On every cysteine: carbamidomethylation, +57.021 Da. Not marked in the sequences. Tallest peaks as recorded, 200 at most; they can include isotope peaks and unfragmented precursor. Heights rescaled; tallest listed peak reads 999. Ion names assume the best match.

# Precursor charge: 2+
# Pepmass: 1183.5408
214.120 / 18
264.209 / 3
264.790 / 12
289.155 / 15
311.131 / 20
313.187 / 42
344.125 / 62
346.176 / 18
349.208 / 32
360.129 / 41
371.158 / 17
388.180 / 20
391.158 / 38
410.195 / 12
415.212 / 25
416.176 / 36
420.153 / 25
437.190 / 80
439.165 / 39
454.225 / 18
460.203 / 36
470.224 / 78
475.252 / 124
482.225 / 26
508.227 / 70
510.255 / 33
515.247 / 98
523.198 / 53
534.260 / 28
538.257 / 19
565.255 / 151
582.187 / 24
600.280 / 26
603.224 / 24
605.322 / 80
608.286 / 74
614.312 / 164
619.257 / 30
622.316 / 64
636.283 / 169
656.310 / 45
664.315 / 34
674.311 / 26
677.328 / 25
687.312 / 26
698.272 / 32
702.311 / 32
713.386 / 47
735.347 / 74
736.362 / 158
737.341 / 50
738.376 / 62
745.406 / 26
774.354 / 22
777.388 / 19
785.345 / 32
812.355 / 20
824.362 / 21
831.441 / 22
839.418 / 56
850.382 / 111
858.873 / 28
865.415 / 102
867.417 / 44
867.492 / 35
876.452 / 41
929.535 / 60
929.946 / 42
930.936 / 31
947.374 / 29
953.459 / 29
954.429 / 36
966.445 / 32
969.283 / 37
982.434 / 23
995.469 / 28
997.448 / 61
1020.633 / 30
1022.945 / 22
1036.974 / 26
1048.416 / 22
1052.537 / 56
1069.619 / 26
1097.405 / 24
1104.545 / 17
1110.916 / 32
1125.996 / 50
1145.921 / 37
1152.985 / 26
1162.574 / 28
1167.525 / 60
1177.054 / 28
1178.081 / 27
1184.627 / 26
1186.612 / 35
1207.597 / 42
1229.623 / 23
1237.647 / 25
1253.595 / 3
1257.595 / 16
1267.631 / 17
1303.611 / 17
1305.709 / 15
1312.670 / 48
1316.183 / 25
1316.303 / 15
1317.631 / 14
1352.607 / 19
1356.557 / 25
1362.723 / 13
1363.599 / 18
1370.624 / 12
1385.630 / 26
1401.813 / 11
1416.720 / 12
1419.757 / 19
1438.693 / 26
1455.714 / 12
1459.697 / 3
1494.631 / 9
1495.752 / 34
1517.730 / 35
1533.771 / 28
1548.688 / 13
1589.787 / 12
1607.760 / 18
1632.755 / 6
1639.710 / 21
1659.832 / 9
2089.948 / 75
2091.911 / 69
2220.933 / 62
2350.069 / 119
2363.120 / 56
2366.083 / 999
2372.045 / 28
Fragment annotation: p (2366.08), b6 (636.28), y6 (736.36), b5 (565.26), y4 (475.25), b8 (850.38), y7 (865.42), b3 (437.19), y18 (2089.95), b7 (735.35), a6 (608.29), b4 (508.23), y5 (622.32), b9 (997.45), y16++ (929.95), y18-NH3++ (1036.97), y11-NH3 (1352.61)
Peptide call: YLCAGAVDFYNNLENFNVDK
Assignment confidence: very high
Other candidates: none
Modifications: only the fixed ones
Calculated mass: 2365.0685 Da
Cleavages seen: 12 of 19
Source protein: Glycogen [starch] synthase, muscle (GYS1, P13807)
Protein positions: 212-231
Organism: Homo sapiens
Observed mass: 2365.067 Da
Residues whose order the peaks leave open: Y1-L2, Y10-L13, N17-K20

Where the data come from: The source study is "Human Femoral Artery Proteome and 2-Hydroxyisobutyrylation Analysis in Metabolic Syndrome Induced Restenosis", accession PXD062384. Sampled organism(s): Homo sapiens. Cleavage enzyme: trypsin. The instrument used was timsTOF Pro. Fragment peaks have been charge-reduced to 1+ wherever their charge could be determined.